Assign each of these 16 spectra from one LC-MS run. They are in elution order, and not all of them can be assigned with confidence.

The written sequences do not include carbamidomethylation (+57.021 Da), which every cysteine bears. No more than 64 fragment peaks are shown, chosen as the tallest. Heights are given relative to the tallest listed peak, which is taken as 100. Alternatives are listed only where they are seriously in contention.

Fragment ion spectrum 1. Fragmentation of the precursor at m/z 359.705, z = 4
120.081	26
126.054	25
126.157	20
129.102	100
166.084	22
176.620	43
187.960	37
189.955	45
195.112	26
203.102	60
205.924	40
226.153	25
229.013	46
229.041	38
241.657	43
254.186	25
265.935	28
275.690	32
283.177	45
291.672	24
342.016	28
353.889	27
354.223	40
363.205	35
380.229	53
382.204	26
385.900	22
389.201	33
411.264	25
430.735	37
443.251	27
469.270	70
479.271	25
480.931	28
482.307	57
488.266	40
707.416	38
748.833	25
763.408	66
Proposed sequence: KGPPVPPPPKHTPS
Probability correct: 90%
Annotated peaks: 203.102 = y2; 763.408 = y7; 382.204 = y7++; 430.735 = y8++; 283.177 = b3; 380.229 = b4; 363.205 = b4-NH3; 479.271 = prec+++

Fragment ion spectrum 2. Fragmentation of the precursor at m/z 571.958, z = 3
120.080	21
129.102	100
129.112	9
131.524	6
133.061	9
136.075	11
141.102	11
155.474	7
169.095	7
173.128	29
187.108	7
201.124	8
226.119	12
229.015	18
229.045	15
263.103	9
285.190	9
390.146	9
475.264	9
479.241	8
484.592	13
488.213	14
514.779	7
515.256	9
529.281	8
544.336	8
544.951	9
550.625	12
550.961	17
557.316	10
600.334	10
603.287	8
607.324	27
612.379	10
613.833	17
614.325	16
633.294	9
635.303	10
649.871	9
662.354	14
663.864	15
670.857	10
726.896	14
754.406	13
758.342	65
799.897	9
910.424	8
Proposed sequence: KGVIVDKDFSHPQM(+15.99)P
Probability correct: 90%
Annotated peaks: 263.103 = y2; 488.213 = y4; 285.190 = b3; 612.379 = b6; 613.833 = b11++; 662.354 = b12++; 799.897 = b14++; 169.095 = b2-NH3; 550.625 = prec-CH4SO+++; 120.080 = imm. F; 550.961 = prec-CH4SO+++ iso1

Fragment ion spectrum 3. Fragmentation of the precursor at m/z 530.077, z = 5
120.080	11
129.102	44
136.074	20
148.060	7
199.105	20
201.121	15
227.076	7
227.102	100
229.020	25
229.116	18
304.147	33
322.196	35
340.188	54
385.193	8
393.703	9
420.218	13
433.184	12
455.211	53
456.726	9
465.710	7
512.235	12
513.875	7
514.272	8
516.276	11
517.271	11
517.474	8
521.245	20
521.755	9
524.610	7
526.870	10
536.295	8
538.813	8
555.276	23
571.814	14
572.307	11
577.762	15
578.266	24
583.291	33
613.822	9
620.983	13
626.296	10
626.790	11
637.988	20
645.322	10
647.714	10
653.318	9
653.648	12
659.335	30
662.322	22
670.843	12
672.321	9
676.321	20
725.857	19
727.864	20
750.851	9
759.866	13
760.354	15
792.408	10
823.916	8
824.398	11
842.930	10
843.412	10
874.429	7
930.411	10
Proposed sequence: KRETGVDLTKDNM(+15.99)ALQRVREAAE
Probability correct: 90%
Annotated peaks: 148.060 = y1; 536.295 = y9++; 571.814 = y10++; 645.322 = y11++; 759.866 = y13++; 823.916 = y14++; 874.429 = y15++; 583.291 = y15+++; 620.983 = y16+++; 659.335 = y17+++; 572.307 = b5; 393.703 = b7++; 727.864 = y13-CH4SO++; 750.851 = y13-H2O++; 555.276 = b5-NH3; 385.193 = b7-NH3++; 613.822 = b11-NH3++; 670.843 = b12-NH3++; 517.271 = prec-CH4SO^5; 517.474 = prec-CH4SO^5 iso1

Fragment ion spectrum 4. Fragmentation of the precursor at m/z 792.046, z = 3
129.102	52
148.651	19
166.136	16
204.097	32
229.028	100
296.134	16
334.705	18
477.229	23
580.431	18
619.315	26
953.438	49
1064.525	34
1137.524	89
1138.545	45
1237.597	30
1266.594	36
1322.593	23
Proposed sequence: KNVLGHM(+15.99)QQGGAPSPFDRNFGT
Probability correct: 60%
Annotated peaks: 953.438 = y8; 477.229 = y8++; 1137.524 = y10; 1322.593 = y13; 1237.597 = b12; 619.315 = b12++

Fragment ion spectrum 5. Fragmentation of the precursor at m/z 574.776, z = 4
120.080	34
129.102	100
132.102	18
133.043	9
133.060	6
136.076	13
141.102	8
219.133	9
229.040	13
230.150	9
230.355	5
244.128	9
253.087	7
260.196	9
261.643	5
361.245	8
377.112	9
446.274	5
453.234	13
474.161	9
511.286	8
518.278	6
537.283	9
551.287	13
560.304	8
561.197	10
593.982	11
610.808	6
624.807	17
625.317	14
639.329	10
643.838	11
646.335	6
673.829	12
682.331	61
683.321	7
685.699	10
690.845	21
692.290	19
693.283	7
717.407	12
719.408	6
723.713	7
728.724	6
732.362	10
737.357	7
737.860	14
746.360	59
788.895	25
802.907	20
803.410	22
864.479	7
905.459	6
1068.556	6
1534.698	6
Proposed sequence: KDRRYADLTEDQLPSCESL
Probability correct: 99%
Annotated peaks: 132.102 = y1; 219.133 = y2; 692.290 = y6; 244.128 = b2; 905.459 = b7; 453.234 = b7++; 560.304 = b9++; 682.331 = b11++; 746.360 = b12++; 802.907 = b13++; 551.287 = b9-H2O++; 673.829 = b11-NH3++; 737.357 = b12-H2O++; 737.860 = b12-NH3++; 377.112 = internal SCE; 474.161 = internal PSCE; 561.197 = internal PSCES; 133.043 = imm. C(cam); 136.076 = imm. Y; 803.410 = b13++ iso1

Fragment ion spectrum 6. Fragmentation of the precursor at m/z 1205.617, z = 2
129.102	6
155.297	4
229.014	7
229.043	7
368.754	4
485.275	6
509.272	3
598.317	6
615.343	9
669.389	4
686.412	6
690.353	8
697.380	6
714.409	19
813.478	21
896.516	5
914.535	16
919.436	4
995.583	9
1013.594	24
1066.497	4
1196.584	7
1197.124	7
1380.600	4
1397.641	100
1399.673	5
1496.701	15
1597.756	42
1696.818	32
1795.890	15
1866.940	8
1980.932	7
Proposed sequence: KTVTNAVVTVPAYFNDSQRQAT
Probability correct: 90%
Annotated peaks: 690.353 = y6; 919.436 = y8; 1066.497 = y9; 1397.641 = y12; 1496.701 = y13; 1597.756 = y14; 1696.818 = y15; 1795.890 = y16; 1866.940 = y17; 615.343 = b6; 714.409 = b7; 813.478 = b8; 914.535 = b9; 1013.594 = b10; 1380.600 = y12-NH3; 598.317 = b6-NH3; 697.380 = b7-NH3; 896.516 = b9-H2O; 995.583 = b10-H2O; 686.412 = a7; 1197.124 = prec-NH3++

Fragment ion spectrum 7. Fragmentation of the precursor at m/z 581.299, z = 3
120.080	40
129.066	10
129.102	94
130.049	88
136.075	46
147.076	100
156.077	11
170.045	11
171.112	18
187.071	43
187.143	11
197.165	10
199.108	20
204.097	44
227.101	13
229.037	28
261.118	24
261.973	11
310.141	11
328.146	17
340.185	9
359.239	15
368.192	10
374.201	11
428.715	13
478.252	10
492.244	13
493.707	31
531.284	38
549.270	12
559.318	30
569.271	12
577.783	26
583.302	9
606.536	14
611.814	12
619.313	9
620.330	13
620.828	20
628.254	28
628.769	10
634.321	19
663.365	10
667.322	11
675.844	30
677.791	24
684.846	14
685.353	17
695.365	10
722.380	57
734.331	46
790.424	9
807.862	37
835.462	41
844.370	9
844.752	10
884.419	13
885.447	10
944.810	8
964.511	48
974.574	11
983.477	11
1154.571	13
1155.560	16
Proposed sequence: KDRSSFYVNGLTLGGQ
Probability correct: 99%
Annotated peaks: 147.076 = y1; 204.097 = y2; 261.118 = y3; 374.201 = y4; 884.419 = b7; 983.477 = b8; 492.244 = b8++; 549.270 = b9++; 577.783 = b10++; 634.321 = b11++; 684.846 = b12++; 129.066 = y1-H2O; 130.049 = y1-NH3; 187.071 = y2-NH3; 227.101 = b2-NH3; 569.271 = b10-NH3++; 675.844 = b12-H2O++; 120.080 = imm. F; 136.075 = imm. Y; 685.353 = b12++ iso1

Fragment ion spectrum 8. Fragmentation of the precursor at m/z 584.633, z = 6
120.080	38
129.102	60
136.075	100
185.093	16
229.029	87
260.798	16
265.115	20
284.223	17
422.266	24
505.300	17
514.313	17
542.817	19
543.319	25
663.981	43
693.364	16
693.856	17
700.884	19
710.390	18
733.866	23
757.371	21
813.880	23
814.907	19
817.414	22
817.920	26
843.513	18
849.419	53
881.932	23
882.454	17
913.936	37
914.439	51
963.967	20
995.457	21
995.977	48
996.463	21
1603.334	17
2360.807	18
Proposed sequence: KGLFRAAVPSGASTGIYEALELRDNDKTRYM(+15.99)G
Probability correct: 90%
Annotated peaks: 757.371 = y12++; 849.419 = y14++; 913.936 = y15++; 995.457 = y16++; 663.981 = y16+++; 843.513 = b8; 422.266 = b8++; 514.313 = b10++; 542.817 = b11++; 700.884 = b15++; 817.414 = y14-CH4SO++; 505.300 = b10-H2O++; 185.093 = internal PS; 120.080 = imm. F; 136.075 = imm. Y; 543.319 = b11++ iso1; 817.920 = y14-CH4SO++ iso1; 914.439 = y15++ iso1

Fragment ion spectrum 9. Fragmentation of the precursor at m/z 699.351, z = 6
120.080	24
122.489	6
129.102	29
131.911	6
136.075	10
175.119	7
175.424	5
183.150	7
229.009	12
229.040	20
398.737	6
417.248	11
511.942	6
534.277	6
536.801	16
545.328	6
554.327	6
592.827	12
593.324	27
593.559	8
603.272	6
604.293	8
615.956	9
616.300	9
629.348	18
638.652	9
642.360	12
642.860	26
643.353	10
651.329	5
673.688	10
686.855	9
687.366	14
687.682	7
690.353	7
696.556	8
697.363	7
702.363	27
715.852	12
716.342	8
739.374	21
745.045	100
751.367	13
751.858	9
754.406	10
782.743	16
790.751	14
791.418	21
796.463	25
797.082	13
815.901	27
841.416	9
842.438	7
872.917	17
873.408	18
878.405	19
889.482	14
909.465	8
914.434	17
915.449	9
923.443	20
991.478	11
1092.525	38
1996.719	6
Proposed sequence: KLQEEM(+15.99)LQREEAENTLQSFRQDVDNASLARLDLER
Probability correct: 90%
Annotated peaks: 175.119 = y1; 417.248 = y3; 536.801 = y9++; 629.348 = y11++; 686.855 = y12++; 702.363 = y18+++; 745.045 = y19+++; 782.743 = y20+++; 651.329 = b10++; 715.852 = b11++; 751.367 = b12++; 815.901 = b13++; 872.917 = b14++; 923.443 = b15++; 615.956 = b15+++; 914.434 = b15-H2O++; 120.080 = imm. F

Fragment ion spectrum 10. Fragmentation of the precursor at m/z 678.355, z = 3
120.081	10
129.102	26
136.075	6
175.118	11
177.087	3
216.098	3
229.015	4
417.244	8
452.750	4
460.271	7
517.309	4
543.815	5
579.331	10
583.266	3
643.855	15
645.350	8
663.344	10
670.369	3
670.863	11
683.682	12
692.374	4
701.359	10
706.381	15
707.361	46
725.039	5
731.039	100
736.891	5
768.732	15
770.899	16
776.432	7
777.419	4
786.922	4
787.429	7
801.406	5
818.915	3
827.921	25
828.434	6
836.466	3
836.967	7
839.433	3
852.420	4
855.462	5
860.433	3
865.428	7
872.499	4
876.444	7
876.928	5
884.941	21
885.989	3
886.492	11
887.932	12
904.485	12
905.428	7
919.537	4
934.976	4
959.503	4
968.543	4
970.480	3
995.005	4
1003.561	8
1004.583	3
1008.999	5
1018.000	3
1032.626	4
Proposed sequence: KFTASAGIQVVGDDLTVTNP
Probability correct: 90%
Annotated peaks: 663.344 = b7; 776.432 = b8; 904.485 = b9; 452.750 = b9++; 1003.561 = b10; 959.503 = b19++; 120.081 = imm. F

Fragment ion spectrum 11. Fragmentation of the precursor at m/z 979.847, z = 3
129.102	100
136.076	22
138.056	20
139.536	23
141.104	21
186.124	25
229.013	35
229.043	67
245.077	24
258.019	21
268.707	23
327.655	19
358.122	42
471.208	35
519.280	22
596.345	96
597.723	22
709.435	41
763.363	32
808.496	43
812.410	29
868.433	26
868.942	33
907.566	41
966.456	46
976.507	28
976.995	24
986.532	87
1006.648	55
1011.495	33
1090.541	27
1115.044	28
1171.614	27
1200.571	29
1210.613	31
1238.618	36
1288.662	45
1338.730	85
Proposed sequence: KGYLGPEQLPDCLKGCDVVVIPAGVPR
Probability correct: 90%
Annotated peaks: 596.345 = y6; 709.435 = y7; 808.496 = y8; 907.566 = y9; 1006.648 = y10; 1338.730 = y13; 976.507 = y18++; 1238.618 = y23++; 186.124 = b2; 986.532 = b9; 966.456 = b17++; 1115.044 = b20++; 1171.614 = b21++; 136.076 = imm. Y

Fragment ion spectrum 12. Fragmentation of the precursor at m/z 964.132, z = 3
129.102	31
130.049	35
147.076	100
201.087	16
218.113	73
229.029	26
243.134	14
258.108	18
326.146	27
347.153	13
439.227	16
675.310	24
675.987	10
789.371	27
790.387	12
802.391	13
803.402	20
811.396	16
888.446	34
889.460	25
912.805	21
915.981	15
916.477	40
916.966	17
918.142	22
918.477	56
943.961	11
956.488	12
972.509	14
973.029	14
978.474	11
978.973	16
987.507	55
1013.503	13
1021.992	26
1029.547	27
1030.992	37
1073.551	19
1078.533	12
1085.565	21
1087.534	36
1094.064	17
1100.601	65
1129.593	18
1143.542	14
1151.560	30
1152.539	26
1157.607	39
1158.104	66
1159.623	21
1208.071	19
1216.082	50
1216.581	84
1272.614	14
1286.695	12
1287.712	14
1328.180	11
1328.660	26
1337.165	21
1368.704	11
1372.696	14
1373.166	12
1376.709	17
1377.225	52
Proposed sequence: KTSEVQELQNDLDRETSSLQELEAQ
Probability correct: 90%
Annotated peaks: 147.076 = y1; 218.113 = y2; 347.153 = y3; 802.391 = b7; 1272.614 = b11; 943.961 = b16++; 1030.992 = b18++; 1087.534 = b19++; 1151.560 = b20++; 1216.082 = b21++; 1337.165 = b23++; 130.049 = y1-NH3; 201.087 = y2-NH3; 1216.581 = y11-H2O; 978.474 = b17-H2O++; 978.973 = b17-NH3++; 1021.992 = b18-H2O++; 1078.533 = b19-H2O++

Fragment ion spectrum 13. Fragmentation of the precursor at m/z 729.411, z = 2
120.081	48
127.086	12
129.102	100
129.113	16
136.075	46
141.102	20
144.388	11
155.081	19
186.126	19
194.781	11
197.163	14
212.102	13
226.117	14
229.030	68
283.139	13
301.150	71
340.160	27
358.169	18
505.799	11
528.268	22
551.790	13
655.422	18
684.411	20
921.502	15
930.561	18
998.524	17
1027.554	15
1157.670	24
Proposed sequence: M(+15.99)KPLVVFVLGGPGAG
Probability correct: 90%
Annotated peaks: 301.150 = y4; 358.169 = y5; 528.268 = y7; 684.411 = b6; 930.561 = b8; 1157.670 = b11; 283.139 = y4-H2O; 212.102 = internal GGP; 226.117 = internal PGA; 120.081 = imm. F

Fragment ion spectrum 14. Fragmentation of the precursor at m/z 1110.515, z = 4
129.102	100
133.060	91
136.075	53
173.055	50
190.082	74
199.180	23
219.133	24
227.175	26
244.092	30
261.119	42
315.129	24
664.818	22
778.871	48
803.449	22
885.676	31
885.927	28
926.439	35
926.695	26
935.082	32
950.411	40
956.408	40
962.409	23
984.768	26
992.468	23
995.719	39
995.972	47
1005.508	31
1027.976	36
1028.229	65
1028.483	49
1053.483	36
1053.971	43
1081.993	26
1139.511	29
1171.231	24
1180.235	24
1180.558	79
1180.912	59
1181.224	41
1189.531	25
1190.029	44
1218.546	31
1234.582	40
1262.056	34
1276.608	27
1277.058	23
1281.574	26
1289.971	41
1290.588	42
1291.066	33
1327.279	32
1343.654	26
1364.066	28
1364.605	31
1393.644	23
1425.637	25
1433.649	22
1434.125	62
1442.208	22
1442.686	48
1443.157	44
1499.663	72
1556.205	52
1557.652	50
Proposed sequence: KFWEVISDEHGIDPTGSYHGDSDLQLERINVYYNEAAGN
Probability correct: 90%
Annotated peaks: 133.060 = y1; 190.082 = y2; 261.119 = y3; 1189.531 = y21++; 1393.644 = y25++; 1499.663 = y27++; 1556.205 = y28++; 803.449 = b6; 1005.508 = b8; 664.818 = b11++; 778.871 = b13++; 1180.235 = b31+++; 1234.582 = b32+++; 173.055 = y2-NH3; 244.092 = y3-NH3; 315.129 = y4-NH3; 1180.558 = y21-H2O++; 1262.056 = y22-H2O++; 1433.649 = y26-NH3++; 136.075 = imm. Y; 1190.029 = y21++ iso1

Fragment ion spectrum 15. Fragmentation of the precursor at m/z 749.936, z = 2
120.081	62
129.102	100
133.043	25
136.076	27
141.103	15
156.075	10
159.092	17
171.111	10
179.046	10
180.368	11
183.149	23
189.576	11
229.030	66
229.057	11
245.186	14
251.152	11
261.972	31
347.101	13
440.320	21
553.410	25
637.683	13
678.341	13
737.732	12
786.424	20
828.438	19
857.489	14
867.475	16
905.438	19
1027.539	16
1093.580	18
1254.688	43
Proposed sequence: KVLVIGAGGLGCELL
Probability correct: 60%
Annotated peaks: 245.186 = y2; 440.320 = b4; 553.410 = b5; 1254.688 = b13; 133.043 = imm. C(cam)

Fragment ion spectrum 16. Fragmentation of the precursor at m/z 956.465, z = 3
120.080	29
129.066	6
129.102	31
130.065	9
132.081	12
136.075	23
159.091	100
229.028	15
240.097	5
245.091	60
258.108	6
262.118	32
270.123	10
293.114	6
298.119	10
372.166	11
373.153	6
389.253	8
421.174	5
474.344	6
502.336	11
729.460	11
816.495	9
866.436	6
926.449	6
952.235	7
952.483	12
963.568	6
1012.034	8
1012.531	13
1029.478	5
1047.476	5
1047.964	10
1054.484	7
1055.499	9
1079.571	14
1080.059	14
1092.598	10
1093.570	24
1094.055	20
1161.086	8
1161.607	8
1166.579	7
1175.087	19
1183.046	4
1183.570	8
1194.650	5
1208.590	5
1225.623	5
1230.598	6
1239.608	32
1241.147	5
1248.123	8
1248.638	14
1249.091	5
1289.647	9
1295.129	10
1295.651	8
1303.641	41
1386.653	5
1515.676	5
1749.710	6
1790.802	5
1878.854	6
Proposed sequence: KLFIGGLSFETTEESLRNYYEQWG
Probability correct: 90%
Annotated peaks: 262.118 = y2; 389.253 = b3; 502.336 = b4; 729.460 = b7; 816.495 = b8; 963.568 = b9; 1092.598 = b10; 1012.034 = b18++; 1093.570 = b19++; 1175.087 = b20++; 1239.608 = b21++; 1303.641 = b22++; 372.166 = y3-H2O; 373.153 = y3-NH3; 1166.579 = b20-NH3++; 1230.598 = b21-H2O++; 1295.129 = b22-NH3++; 474.344 = a4; 240.097 = internal EQ-H2O; 258.108 = internal EQ; 293.114 = internal YE; 120.080 = imm. F; 136.075 = imm. Y; 159.091 = imm. W; 1012.531 = b18++ iso1

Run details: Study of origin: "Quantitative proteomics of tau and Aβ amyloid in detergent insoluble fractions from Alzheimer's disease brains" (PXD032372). Sample origin: Homo sapiens. Sample details: material: frontal cortex; clinical group: Alzheimer's disease. Proteins were cut into peptides with Lys-N. The instrument in this experiment was Orbitrap Eclipse; ions were fragmented by HCD.